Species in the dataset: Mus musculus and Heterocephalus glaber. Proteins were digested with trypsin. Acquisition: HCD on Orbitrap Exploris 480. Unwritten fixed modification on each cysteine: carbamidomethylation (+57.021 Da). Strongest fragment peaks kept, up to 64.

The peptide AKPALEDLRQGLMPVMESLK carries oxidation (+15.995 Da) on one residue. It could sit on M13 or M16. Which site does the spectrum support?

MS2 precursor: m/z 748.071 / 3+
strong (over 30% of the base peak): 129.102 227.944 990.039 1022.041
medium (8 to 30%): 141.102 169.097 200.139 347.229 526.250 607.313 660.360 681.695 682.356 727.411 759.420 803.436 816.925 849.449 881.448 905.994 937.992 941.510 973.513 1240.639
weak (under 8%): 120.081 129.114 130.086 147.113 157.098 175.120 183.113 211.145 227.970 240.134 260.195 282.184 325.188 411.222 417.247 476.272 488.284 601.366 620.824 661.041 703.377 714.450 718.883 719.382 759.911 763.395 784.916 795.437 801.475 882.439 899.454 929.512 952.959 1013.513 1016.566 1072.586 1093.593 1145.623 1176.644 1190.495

Modification at M13 explains y5 at 607.313 and y7 at 803.436; modification at M16 does not. M13 is the site: AKPALEDLRQGLM(ox)PVMESLK.

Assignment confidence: near certain
Annotated peaks: 129.102 (y1-H2O), 129.114 (imm. R), 130.086 (y1-NH3), 147.113 (y1), 183.113 (b2-NH3), 200.139 (b2), 260.195 (y2), 282.184 (int. PAL), 347.229 (y3), 411.222 (b8-NH3^2), 476.272 (y4), 526.250 (int. PALED), 607.313 (y5), 681.695 (y18^3), 727.411 (y13-CH4SO^2), 759.420 (y13^2), 759.911 (b14-H2O^2), 803.436 (y7), 816.925 (y14^2), 849.449 (y15-CH4SO^2), 881.448 (y15^2), 905.994 (y16-CH4SO^2), 937.992 (y16^2), 941.510 (y17-CH4SO^2), 973.513 (y17^2), 990.039 (y18-CH4SO^2), 1013.513 (y18-NH3^2), 1022.041 (y18^2)